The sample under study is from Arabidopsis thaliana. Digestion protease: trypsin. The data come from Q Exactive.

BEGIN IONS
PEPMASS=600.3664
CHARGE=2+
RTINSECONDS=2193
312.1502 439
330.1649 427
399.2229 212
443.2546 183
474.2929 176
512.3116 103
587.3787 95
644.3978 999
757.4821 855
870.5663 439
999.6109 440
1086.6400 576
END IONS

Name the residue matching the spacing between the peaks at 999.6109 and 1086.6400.
Here the gap is 87.0291, a match for serine (S) with its residue mass of 87.0320.

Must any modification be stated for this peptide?
No, none to report.

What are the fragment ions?
474.2929 y4 | 587.3787 y5 | 644.3978 y6 | 757.4821 y7 | 870.5663 y8 | 999.6109 y9 | 1086.6400 y10 | 330.1649 b3 | 443.2546 b4 | 399.2229 int(GIEV)

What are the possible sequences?
1. LSELLGIEVVK	0.99

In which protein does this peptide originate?
Phosphoglycerate kinase 2, chloroplastic (At1g56190, P50318), residues 156 to 166 (other genes whose proteins hold it: 1).

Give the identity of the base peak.
The annotation at m/z 644.3978 is y6, which stands for the last 6 residues (GIEVVK), charge 1+.